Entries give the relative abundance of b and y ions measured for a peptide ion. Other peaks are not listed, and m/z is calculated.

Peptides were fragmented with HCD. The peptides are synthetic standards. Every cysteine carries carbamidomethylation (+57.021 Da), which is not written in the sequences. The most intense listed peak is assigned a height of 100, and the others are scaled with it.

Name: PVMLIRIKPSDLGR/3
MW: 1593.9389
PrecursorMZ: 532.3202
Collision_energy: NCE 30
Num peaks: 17
175.119 5 y1
197.128 18 b2
322.672 6 y6 2+
328.169 4 b3
345.224 10 y3
355.723 1 b6 2+
441.253 2 b4
476.312 5 b8 2+
521.312 2 y9 2+
547.283 2 y5
577.854 7 y10 2+
625.868 2 b11 2+
634.396 15 y11 2+
644.336 13 y6
699.916 100 y12 2+
749.450 33 y13 2+
951.617 4 b8

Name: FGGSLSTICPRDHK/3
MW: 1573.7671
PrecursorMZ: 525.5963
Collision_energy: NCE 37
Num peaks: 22
147.113 33 y1
205.097 86 b2
262.119 24 b3
284.172 56 y2
349.151 10 b4
399.199 10 y3
406.695 9 y6 2+
463.237 8 y7 2+
513.761 13 y8 2+
549.267 6 b6
555.300 4 y4
557.277 27 y9 2+
613.819 9 y10 2+
650.314 5 b7
652.353 80 y5
657.335 6 y11 2+
685.846 5 y12 2+
812.383 100 y6
925.467 51 y7
1026.515 45 y8
1113.547 73 y9
1226.631 3 y10

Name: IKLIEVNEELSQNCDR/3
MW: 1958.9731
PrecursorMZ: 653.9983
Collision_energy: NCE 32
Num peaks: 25
175.119 17 y1
242.186 10 b2
290.146 6 y2
346.643 2 y5 2+
355.270 10 b3
390.159 5 y6 2+
405.758 2 b7 2+
446.701 2 y7 2+
450.177 14 y3
468.354 6 b4
470.279 4 b8 2+
534.800 2 b9 2+
564.219 48 y4
597.397 7 b5
692.278 32 y5
696.465 11 b6
779.310 100 y6
810.508 7 b7
892.394 37 y7
939.551 12 b8
1021.437 10 y8
1068.594 21 b9
1150.479 4 y9
1181.678 2 b10
1264.522 2 y10

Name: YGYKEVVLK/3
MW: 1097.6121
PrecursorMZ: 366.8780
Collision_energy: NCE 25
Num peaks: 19
147.113 37 y1
180.136 3 y3 2+
221.092 11 b2
229.670 1 y4 2+
256.629 1 b4 2+
260.197 32 y2
321.150 2 b5 2+
358.239 18 y6 2+
359.265 21 y3
384.155 2 b3
439.771 19 y7 2+
458.334 13 y4
468.282 100 y8 2+
512.250 1 b4
587.376 25 y5
641.293 7 b5
715.471 23 y6
740.361 8 b6
839.430 3 b7

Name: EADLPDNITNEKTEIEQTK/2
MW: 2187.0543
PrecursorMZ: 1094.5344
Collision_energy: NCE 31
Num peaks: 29
147.113 6 y1
248.160 23 y2
316.114 79 b3
376.219 13 y3
429.198 9 b4
505.262 23 y4
553.290 3 y9 2+
618.346 17 y5
660.836 3 y11 2+
717.378 2 y12 2+
747.388 10 y6
755.321 8 b7
774.399 13 y13 2+
848.436 24 y7
868.405 6 b8
880.439 100 y15 2+
936.981 23 y16 2+
976.531 16 y8
994.495 5 y17 2+
1030.013 4 y18 2+
1105.573 10 y9
1219.616 15 y10
1320.664 46 y11
1433.748 7 y12
1547.791 10 y13
1570.723 3 b14
1662.818 6 y14
1683.807 3 b15
1759.871 33 y15

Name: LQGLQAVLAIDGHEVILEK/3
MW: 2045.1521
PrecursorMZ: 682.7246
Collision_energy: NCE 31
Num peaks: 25
147.113 29 y1
242.150 100 b2
276.155 21 y2
299.171 95 b3
389.239 22 y3
412.255 9 b4
502.324 13 y4
520.275 8 y9 2+
576.817 8 y10 2+
601.392 7 y5
612.335 24 y11 2+
668.877 39 y12 2+
718.411 18 y13 2+
730.435 15 y6
753.930 30 y14 2+
817.959 22 y15 2+
867.493 9 y7
874.501 15 y16 2+
903.012 45 y17 2+
924.515 35 y8
1039.542 56 y9
1152.626 36 y10
1223.663 54 y11
1336.747 47 y12
1435.816 7 y13

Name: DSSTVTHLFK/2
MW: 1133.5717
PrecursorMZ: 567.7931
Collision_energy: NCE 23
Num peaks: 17
147.113 25 y1
203.066 33 b2
294.181 33 y2
391.146 8 b4
407.265 17 y3
423.248 17 y7 2+
466.764 100 y8 2+
490.214 8 b5
510.280 58 y9 2+
544.324 25 y4
645.372 83 y5
728.321 8 b7
744.440 58 y6
841.405 25 b8
845.488 58 y7
932.520 50 y8
988.473 33 b9

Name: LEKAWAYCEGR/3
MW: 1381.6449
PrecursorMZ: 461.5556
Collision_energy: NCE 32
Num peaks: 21
175.119 7 y1
181.095 4 y3 2+
232.140 28 y2
243.134 8 b2
261.110 6 y4 2+
314.676 1 b5 2+
342.642 6 y5 2+
350.195 3 b6 2+
361.183 33 y3
371.229 2 b3
442.266 6 b4
521.214 100 y4
570.766 8 y9 2+
628.345 4 b5
635.288 3 y10 2+
684.277 48 y5
699.382 17 b6
755.314 24 y6
862.446 2 b7
941.393 16 y7
1012.431 17 y8

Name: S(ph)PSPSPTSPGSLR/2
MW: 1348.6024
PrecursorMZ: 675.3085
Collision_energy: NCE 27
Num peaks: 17
175.119 4 y1
265.058 36 b2
288.203 1 y2
352.090 25 b3
407.725 21 y8 2+
451.241 4 y9 2+
499.767 55 y10 2+
529.309 21 y5
536.175 8 b5
543.283 25 y11 2+
591.809 4 y12 2+
616.341 11 y6
717.389 4 y7
814.442 52 y8
901.474 15 y9
998.527 100 y10
1085.559 5 y11

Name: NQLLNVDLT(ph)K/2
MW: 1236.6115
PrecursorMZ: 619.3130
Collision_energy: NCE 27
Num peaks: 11
147.113 11 y1
243.109 100 b2
328.127 4 y2
356.193 52 b3
469.277 7 b4
556.238 18 y4
655.306 11 y5
682.388 6 b6
769.349 43 y6
882.433 74 y7
995.517 75 y8

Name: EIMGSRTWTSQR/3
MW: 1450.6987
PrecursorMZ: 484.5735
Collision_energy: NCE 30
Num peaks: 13
175.119 6 y1
243.134 4 b2
388.192 2 b7 2+
390.210 5 y3
467.746 3 y7 2+
491.257 9 y4
511.262 8 y8 2+
531.755 1 b9 2+
539.773 100 y9 2+
605.293 96 y10 2+
661.835 3 y11 2+
677.337 3 y5
778.384 3 y6